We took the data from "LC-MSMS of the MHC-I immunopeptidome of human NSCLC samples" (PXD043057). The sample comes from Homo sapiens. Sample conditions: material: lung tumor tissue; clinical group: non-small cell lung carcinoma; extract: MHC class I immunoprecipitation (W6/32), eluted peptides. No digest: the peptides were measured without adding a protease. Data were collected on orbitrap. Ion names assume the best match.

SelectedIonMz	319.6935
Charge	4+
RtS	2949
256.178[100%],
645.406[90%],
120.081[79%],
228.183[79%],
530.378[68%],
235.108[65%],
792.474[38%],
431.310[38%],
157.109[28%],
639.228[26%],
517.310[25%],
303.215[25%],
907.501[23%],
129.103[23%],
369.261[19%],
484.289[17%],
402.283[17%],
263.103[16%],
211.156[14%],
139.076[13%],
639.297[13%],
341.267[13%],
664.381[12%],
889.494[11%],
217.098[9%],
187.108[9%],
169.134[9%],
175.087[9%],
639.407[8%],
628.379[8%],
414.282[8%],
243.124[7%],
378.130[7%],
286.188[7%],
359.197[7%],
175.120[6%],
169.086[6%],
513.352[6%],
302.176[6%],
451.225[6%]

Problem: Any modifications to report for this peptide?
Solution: Nope.

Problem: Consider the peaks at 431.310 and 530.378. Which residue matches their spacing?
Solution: A gap of 99.068 fits valine (V), residue mass 99.068.

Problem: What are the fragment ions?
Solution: [(303.215, "y2+"), (431.310, "y3+"), (530.378, "y4+"), (645.406, "y5+"), (792.474, "y6+"), (907.501, "y7+"), (256.178, "b2+"), (369.261, "b3+"), (484.289, "b4+"), (129.103, "y1-H2O+"), (286.188, "y2-NH3+"), (414.282, "y3-NH3+"), (513.352, "y4-NH3+"), (628.379, "y5-NH3+"), (889.494, "y7-H2O+"), (120.081, "b2-NH3++"), (228.183, "a2+"), (341.267, "a3+"), (235.108, "int. DF-CO"), (263.103, "int. DF"), (378.130, "int. DFD")]

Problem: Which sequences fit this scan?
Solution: RVLDFDVKRK
Posterior probability: 0.99
Other possibilities: nothing close